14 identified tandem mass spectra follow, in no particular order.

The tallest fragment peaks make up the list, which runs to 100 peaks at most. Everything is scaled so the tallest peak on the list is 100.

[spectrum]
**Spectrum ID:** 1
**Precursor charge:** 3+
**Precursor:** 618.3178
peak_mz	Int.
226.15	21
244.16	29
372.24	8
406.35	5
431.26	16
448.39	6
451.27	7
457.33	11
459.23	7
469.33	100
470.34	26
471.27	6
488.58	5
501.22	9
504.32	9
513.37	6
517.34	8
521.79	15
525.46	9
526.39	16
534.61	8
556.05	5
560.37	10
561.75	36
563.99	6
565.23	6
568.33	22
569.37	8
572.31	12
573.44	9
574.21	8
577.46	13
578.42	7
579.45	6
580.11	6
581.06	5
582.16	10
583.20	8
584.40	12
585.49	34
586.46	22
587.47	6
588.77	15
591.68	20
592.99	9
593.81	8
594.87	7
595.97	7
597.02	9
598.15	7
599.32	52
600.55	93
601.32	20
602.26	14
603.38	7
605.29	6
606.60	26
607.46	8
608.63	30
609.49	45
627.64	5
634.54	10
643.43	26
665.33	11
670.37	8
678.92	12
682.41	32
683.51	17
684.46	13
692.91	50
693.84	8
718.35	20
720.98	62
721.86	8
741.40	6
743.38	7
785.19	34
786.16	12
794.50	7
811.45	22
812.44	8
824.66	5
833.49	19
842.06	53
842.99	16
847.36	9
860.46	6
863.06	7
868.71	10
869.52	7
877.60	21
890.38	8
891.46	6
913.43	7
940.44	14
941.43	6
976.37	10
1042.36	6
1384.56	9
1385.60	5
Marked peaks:
mz,ion
469.33,y4
720.98,y13++
842.06,y15++
599.32,b6 or y10++
561.75,y15+++
785.19,y14++
585.49,y16+++
682.41,y6
244.16,y2
643.43,b12++
811.45,y7
568.33,y5
226.15,y2-H2O
877.60,y16++
683.51,y6 13C
521.79,b10++
940.44,y8
577.46,b11-H2O++
457.33,b9++
1384.56,b13
372.24,y3
812.44,y7 13C
569.37,y5 13C
451.27,y4-H2O
794.50,y7-NH3
913.43,b9
941.43,y8 13C
741.40,b14++
1042.36,b10
406.35,y7++
1385.60,b13 13C
Likeliest peptide: VANKGEGEQEENVPKPK
Probability correct: 0.99
Bond coverage: 11 of 16; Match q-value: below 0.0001

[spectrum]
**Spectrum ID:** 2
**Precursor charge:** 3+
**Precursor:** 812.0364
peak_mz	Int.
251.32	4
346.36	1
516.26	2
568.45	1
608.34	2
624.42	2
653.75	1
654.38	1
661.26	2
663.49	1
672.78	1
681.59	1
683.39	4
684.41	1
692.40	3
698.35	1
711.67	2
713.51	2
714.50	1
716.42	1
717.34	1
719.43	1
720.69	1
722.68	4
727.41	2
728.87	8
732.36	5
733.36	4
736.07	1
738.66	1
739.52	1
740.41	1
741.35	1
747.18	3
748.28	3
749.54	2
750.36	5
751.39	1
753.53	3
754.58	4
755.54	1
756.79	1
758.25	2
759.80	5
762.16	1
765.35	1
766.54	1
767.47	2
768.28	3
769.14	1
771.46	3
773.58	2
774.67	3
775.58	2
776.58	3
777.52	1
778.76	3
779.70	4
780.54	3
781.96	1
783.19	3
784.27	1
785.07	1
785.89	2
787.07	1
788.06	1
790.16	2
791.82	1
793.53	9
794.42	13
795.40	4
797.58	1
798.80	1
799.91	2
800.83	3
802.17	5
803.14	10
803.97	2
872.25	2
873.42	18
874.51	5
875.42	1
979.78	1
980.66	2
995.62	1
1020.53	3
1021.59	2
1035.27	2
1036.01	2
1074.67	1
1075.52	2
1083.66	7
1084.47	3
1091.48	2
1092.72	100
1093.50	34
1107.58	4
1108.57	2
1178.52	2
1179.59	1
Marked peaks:
mz,ion
1092.72,y20++
793.53,b7
251.32,b2
1107.58,b20++
692.40,y6
1091.48,y10-H2O
Likeliest peptide: LHPQTSETSSKENSTDSVERSD
Probability correct: 0.90
Bond coverage: 4 of 21; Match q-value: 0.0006

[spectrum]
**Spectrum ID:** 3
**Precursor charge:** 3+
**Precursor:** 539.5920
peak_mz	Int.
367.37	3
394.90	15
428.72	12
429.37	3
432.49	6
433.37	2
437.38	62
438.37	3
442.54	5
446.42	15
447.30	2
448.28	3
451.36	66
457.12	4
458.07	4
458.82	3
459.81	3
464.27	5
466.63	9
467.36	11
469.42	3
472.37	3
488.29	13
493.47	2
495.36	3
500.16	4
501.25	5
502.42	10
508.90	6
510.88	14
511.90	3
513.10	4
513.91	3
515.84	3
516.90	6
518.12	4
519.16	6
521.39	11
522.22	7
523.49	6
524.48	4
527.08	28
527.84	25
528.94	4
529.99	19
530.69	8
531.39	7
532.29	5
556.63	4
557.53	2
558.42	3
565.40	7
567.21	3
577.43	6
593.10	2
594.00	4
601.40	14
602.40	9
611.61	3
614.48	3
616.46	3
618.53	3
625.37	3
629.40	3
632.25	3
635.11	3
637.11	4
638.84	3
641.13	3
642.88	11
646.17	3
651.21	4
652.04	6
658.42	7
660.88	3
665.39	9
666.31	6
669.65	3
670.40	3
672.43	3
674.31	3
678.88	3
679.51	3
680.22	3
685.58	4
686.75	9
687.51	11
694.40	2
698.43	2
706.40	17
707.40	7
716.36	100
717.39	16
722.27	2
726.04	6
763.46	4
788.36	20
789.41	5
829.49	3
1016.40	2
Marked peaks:
mz,ion
716.36,y6
451.36,b7++
788.36,b6
717.39,y6 13C
394.90,b6++
601.40,y5
488.29,y4
789.41,b6 13C
674.31,b5
829.49,y7
1016.40,b8
Likeliest peptide: HFLEM(+15.99)NIDLPEDK
Probability correct: 0.98
Bond coverage: 5 of 12; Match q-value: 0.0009

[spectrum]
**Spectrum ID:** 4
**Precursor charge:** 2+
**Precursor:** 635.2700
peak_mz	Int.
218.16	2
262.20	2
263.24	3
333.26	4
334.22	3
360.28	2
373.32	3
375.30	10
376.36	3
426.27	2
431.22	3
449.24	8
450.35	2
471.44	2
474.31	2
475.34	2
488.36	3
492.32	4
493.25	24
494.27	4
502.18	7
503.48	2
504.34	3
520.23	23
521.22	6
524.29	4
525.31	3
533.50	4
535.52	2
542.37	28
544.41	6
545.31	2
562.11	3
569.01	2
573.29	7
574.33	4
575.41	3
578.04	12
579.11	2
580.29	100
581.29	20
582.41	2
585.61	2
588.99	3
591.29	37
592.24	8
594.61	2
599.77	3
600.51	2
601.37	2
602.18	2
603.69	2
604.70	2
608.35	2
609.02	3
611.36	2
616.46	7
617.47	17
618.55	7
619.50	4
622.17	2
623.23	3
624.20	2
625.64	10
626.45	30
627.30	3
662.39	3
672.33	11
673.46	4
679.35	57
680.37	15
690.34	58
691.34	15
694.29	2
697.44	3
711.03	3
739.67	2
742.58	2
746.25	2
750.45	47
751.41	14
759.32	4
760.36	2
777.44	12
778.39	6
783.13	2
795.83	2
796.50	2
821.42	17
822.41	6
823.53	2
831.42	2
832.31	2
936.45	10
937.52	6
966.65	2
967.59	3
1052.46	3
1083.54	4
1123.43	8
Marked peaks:
mz,ion
580.29,y5
690.34,b7
679.35,y6
750.45,y7
591.29,b6
626.45,precursor-H2O++
542.37,y10++
493.25,y4
520.23,b5
581.29,y5 13C
821.42,y8
691.34,b7 13C
680.37,y6 13C
751.41,y7 13C
777.44,b8
672.33,b7-H2O
936.45,y9
592.24,b6 13C
449.24,b4
1123.43,b11
573.29,b6-H2O
502.18,b5-H2O
822.41,y8 13C
521.22,b5 13C
778.39,b8 13C
494.27,y4 13C
333.26,y3
492.32,a5
1083.54,y10
759.32,b8-H2O
574.33,b6-H2O 13C
673.46,b7-H2O 13C
334.22,b3
1052.46,b10
431.22,b4-H2O
450.35,b4 13C
218.16,y2
Likeliest peptide: ADFDAAVSC(+57.02)DAK
Probability correct: 0.90
Bond coverage: 10 of 11; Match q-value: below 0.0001

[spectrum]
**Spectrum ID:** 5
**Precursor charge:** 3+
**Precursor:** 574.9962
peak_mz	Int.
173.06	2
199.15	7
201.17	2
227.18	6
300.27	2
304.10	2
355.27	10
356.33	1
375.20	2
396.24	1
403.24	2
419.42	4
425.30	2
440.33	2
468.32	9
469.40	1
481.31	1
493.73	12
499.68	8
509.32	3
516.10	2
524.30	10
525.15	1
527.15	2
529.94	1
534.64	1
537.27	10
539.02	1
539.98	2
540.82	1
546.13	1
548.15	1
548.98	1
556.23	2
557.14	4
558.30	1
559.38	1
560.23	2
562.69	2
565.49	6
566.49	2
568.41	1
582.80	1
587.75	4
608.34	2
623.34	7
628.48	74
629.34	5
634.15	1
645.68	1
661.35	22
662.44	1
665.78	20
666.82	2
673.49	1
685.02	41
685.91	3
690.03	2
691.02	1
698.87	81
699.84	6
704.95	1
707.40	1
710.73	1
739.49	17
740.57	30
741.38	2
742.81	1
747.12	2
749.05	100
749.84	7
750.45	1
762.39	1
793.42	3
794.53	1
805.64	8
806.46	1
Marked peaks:
mz,ion
749.05,y12++
628.48,y10++
685.02,y11++
493.73,y12-H2O+++
355.27,b3
537.27,y13+++ or a5
468.32,b4
499.68,y12+++
805.64,y13++
199.15,a2
227.18,b2
565.49,b5
566.49,b5 13C
356.33,b3 13C
469.40,b4 13C
Likeliest peptide: ILQIPQQEEIDIKR
Probability correct: 0.90
Bond coverage: 5 of 13; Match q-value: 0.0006

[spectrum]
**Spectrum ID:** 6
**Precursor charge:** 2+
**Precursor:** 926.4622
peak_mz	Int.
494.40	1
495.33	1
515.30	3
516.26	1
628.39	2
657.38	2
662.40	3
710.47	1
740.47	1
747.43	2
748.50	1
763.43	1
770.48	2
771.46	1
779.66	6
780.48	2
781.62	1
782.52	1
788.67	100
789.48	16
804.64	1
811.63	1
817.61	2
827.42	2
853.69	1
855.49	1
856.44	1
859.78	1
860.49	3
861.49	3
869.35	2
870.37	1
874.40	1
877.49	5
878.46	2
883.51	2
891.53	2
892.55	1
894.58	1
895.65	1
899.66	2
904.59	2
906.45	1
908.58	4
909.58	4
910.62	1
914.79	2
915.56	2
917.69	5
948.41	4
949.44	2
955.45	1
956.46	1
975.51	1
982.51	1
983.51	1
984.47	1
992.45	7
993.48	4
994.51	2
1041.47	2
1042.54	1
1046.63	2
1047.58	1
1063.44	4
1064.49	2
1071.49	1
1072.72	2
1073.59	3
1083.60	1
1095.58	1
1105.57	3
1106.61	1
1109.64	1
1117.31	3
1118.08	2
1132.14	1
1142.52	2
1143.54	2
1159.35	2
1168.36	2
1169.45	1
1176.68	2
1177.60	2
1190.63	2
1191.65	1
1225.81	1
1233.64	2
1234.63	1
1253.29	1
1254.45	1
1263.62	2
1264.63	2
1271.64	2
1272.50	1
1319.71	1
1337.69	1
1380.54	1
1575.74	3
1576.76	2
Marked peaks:
mz,ion
788.67,y14++
1063.44,y9
948.41,y8
1575.74,y14
1576.76,y14 13C
891.53,y7
1064.49,y9 13C
949.44,y8 13C
892.55,y7 13C
Likeliest peptide: YIPSQSLDGSFYSLFK
Probability correct: 0.99
Bond coverage: 4 of 15; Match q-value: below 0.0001

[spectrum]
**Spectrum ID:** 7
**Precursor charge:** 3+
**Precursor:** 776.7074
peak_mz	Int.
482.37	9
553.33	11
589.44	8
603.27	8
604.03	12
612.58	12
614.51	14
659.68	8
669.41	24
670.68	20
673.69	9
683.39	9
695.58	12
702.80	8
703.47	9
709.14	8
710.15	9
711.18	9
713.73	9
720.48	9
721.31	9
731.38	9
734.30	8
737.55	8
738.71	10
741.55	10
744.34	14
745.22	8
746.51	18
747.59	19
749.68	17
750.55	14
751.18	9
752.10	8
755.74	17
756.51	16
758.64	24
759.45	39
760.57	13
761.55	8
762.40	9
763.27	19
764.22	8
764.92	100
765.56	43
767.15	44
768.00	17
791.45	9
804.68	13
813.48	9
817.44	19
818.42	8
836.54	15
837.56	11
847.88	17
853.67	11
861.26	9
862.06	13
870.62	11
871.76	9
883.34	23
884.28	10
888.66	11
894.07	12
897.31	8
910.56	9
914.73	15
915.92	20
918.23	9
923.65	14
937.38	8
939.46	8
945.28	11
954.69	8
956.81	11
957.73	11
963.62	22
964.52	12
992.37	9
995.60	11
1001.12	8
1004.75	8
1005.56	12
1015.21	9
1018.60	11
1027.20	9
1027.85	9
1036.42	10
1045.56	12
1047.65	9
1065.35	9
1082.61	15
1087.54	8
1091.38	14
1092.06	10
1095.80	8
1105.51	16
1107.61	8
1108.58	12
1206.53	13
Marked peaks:
mz,ion
963.62,b17++
817.44,y6
1105.51,b10 or y9-NH3
1206.53,b11
612.58,y10++
870.62,b16++
553.33,b10++
703.47,y5
992.37,b9
813.48,b15++
818.42,y6 13C
589.44,y4
603.27,y10-H2O++
1087.54,b10-H2O
Likeliest peptide: WDGGGKEVYITGTFNNWQQK
Probability correct: 0.99
Bond coverage: 7 of 19; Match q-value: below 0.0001

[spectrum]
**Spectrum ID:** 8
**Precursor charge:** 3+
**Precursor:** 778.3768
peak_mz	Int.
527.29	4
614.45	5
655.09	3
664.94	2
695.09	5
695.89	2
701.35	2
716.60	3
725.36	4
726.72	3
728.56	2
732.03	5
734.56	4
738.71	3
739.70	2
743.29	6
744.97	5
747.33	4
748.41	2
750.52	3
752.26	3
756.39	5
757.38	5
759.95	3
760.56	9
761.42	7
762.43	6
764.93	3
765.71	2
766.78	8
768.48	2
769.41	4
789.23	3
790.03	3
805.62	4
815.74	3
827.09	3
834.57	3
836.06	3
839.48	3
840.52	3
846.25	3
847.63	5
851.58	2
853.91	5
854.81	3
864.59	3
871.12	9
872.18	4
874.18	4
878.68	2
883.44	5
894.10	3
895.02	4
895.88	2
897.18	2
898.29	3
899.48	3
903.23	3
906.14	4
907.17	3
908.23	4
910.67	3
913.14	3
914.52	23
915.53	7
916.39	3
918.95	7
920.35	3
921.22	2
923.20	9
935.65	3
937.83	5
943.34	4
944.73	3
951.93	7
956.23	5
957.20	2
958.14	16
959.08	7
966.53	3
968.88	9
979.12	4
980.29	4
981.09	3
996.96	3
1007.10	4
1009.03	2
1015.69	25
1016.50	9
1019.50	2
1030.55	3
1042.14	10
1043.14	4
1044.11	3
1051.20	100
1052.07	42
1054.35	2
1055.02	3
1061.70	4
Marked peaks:
mz,ion
1051.20,y18++
1015.69,y17++
914.52,y15++
958.14,y16++
1042.14,y18-H2O++
871.12,y14++ or b8
Likeliest peptide: TMADSSYDMEVQTLMTLLKR
Probability correct: 0.90
Bond coverage: 4 of 19; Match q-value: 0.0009

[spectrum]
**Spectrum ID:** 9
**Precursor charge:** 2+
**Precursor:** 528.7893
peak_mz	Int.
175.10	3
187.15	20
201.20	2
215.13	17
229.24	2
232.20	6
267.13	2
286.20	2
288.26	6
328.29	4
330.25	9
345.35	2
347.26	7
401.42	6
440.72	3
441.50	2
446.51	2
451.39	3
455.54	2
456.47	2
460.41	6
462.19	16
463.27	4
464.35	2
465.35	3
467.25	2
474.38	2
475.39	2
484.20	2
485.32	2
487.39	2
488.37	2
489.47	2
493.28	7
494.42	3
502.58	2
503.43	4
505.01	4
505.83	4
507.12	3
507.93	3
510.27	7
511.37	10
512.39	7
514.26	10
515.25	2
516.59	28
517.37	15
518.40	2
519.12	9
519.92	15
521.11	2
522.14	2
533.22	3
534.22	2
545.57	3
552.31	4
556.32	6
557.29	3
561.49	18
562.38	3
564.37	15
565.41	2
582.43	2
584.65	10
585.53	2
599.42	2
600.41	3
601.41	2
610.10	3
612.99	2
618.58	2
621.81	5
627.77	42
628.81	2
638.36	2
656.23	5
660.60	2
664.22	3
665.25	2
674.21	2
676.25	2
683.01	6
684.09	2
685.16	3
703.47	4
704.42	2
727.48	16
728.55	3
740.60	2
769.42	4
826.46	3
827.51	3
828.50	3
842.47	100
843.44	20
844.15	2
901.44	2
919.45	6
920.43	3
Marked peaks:
mz,ion
842.47,y6
843.44,y6 13C
187.15,a2
215.13,b2
727.48,y5
519.92,precursor-H2O++
564.37,y4
330.25,b3
493.28,b4
401.42,y3
288.26,y2
769.42,b6
728.55,y5 13C
175.10,y1
494.42,b4 13C
638.36,b5-H2O
565.41,y4 13C
Likeliest peptide: TLDYYLLR
Probability correct: 0.99
Bond coverage: 6 of 7; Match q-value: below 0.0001

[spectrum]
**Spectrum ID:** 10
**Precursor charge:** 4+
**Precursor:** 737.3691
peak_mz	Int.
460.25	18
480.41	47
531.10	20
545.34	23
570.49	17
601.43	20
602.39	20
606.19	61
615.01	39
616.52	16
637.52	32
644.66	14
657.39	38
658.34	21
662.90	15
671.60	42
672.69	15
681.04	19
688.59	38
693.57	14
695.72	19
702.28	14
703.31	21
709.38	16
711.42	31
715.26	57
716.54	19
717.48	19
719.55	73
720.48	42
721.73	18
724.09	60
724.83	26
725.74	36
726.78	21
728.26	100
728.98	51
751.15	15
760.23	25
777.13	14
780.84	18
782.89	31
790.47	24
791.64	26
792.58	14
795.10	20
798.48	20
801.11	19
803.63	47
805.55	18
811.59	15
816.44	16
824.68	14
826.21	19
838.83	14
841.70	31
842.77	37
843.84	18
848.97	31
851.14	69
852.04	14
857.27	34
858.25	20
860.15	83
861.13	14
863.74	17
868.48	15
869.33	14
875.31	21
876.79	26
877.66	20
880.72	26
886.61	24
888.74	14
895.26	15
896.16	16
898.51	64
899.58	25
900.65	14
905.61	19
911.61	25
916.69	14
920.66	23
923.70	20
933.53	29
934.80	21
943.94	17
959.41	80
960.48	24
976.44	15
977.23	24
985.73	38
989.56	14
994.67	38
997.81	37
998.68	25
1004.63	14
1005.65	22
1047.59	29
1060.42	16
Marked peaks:
mz,ion
860.15,y15++
959.41,y8
851.14,b17++
715.26,y6 or b14++
803.63,y14++
671.60,b13++
994.67,b19++
960.48,y8 13C
601.43,y5
943.94,b18++
1060.42,y9
Likeliest peptide: SGQISVNELQTALSNGTWTPFNPETVR
Probability correct: 0.90
Bond coverage: 6 of 26; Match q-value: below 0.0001

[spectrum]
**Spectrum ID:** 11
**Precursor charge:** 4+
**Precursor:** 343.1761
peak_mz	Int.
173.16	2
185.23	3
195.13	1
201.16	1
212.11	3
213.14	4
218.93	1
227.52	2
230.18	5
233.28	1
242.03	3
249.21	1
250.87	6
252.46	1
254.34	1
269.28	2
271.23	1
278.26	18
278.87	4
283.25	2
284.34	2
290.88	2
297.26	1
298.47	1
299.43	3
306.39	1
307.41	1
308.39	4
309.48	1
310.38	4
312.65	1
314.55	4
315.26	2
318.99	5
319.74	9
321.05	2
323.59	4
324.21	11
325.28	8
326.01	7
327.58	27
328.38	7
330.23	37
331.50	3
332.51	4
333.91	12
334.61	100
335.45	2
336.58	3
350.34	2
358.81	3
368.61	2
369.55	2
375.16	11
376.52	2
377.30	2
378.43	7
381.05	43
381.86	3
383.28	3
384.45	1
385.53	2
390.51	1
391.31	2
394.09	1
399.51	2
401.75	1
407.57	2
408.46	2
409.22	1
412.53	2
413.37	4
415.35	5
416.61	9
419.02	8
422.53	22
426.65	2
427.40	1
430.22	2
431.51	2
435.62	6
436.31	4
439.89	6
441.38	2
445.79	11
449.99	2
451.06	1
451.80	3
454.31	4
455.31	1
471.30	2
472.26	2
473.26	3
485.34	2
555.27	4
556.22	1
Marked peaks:
mz,ion
381.05,y10+++
327.58,y6++
278.26,y5++
555.27,y5
454.31,y4
383.28,y3
556.22,y5 13C
455.31,y4 13C
Likeliest peptide: DNNRDTVTAVHK
Probability correct: 0.99
Bond coverage: 5 of 11; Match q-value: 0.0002

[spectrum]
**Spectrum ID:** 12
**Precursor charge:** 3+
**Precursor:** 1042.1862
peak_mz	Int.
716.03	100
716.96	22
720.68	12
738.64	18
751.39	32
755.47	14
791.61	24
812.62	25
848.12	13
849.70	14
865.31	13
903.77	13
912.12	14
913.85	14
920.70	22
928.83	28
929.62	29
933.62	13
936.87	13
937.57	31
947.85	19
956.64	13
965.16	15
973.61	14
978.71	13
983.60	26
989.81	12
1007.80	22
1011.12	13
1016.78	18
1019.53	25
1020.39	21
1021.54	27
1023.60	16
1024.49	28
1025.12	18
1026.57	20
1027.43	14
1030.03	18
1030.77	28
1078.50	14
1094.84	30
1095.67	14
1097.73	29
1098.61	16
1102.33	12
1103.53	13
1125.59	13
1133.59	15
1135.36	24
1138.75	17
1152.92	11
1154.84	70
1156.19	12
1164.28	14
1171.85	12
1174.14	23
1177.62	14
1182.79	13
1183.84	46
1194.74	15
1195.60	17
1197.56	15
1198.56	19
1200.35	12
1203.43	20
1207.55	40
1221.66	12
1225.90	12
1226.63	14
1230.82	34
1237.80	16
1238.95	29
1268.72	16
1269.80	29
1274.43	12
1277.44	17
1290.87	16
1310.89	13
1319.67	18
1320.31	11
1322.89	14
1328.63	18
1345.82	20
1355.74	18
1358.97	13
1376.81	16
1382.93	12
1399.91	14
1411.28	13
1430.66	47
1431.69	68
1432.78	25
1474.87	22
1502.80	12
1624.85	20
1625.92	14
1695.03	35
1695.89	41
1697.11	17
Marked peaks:
mz,ion
716.03,y14++
1430.66,y14
1695.89,b16 13C
1695.03,b16
751.39,y15++
937.57,b8
1094.84,y22++
1019.53,y9
812.62,b15++
791.61,y7
1020.39,y9 13C
1268.72,b11 or b25++
1376.81,b27++
1197.56,b10
848.12,b16++
Likeliest peptide: YADVLFDILFAGGQLAPGGSIVEDSTDPEK
Probability correct: 0.90
Bond coverage: 7 of 29; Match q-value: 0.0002

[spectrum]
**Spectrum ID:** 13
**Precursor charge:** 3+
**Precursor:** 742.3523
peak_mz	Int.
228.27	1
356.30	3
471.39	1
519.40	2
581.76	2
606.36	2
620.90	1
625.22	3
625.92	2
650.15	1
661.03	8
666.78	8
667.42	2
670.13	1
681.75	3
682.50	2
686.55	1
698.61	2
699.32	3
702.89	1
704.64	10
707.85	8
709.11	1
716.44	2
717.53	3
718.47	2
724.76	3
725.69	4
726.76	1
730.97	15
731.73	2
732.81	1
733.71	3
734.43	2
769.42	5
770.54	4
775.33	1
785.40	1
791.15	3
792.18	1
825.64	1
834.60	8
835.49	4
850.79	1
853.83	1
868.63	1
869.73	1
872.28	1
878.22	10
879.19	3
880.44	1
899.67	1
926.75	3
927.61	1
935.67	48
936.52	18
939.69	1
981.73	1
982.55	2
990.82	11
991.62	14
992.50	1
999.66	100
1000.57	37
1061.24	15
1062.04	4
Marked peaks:
mz,ion
999.66,y18++
935.67,y17++
990.82,y18-H2O++ or y18-NH3++
878.22,y16++ or b16++
704.64,y19+++
661.03,y18-H2O+++ or y18-NH3+++
666.78,y18+++
834.60,y15++
717.53,y13++
791.15,y14++
681.75,y12++
356.30,b3
Likeliest peptide: NLQDSSFALSGEQFDDKAPR
Probability correct: 0.90
Bond coverage: 7 of 19; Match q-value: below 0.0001

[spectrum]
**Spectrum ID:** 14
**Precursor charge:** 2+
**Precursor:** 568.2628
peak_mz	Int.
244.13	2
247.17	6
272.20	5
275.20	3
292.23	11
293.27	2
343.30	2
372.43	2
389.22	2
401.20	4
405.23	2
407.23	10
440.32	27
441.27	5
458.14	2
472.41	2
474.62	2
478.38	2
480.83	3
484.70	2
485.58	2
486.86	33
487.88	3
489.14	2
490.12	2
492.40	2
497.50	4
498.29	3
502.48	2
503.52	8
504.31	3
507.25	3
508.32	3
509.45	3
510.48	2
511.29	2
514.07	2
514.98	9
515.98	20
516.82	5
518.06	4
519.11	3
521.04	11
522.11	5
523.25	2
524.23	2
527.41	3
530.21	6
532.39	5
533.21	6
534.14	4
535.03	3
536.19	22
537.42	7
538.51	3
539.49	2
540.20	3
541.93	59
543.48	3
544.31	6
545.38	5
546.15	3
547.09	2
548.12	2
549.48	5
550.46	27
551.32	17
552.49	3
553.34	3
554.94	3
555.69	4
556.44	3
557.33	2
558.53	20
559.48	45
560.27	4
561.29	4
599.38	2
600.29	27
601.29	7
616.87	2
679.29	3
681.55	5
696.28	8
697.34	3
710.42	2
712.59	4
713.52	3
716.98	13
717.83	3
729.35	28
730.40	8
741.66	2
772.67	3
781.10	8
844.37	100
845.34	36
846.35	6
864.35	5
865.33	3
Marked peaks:
mz,ion
844.37,y7
559.48,precursor-H2O++
845.34,y7 13C
486.86,y8++
729.35,y6
600.29,y5
440.32,y4
536.19,b4
292.23,b2
407.23,b3
730.40,y6 13C
696.28,b5
601.29,y5 13C
272.20,y2
864.35,b7
441.27,y4 13C
275.20,b2-NH3
697.34,b5 13C
679.29,b5-NH3
865.33,b7 13C
389.22,b3-H2O
343.30,y3
Likeliest peptide: YKDEC(+57.02)PAPR
Probability correct: 0.99
Bond coverage: 7 of 8; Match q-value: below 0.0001

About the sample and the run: The sample is from Magallana gigas. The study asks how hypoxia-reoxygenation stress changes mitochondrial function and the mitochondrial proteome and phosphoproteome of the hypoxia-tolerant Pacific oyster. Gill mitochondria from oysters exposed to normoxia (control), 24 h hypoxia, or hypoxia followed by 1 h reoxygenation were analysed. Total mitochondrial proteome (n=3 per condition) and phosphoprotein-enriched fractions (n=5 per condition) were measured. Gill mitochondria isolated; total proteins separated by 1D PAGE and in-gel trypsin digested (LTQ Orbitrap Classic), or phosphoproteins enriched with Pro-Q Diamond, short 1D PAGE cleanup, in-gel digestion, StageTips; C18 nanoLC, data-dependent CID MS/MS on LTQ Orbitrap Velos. The enzyme used for digestion was trypsin. Fragment masses are of low resolution, good to about 0.5 m/z.